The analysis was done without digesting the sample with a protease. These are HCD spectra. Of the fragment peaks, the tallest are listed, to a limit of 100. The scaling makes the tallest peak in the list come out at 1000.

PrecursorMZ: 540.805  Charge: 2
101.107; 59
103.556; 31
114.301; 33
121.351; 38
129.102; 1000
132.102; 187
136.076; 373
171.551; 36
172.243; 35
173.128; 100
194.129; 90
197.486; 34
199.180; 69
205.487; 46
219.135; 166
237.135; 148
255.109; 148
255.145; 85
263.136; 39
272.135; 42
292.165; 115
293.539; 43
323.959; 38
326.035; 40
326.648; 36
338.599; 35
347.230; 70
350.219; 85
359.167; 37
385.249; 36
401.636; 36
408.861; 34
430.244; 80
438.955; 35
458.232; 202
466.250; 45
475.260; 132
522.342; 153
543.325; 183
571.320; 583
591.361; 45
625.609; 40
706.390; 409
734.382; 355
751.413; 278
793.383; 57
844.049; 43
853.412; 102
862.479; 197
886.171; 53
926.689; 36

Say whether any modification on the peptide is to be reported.
None to report.

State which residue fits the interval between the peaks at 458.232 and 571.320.
That is a gap of 113.088, so it matches leucine or isoleucine (L/I) (residue mass 113.084).

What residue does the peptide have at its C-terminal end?
It is leucine or isoleucine (L/I).

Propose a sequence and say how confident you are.
DRSVLYKSL
Confidence in the match: 99%

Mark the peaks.
101.107 is Imm-K, 132.102 is y1, 136.076 is Imm-Y, 219.135 is y2, 255.109 is b2-NH3, 272.135 is b2, 347.230 is y3, 359.167 is b3, 430.244 is a4, 458.232 is b4, 466.250 is b8-H2O++, 475.260 is b8++, 543.325 is a5, 571.320 is b5, 706.390 is a6, 734.382 is b6, 862.479 is b7

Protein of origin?
ER membrane protein complex subunit 1 (EMC1, Q8N766), residues 728 to 736.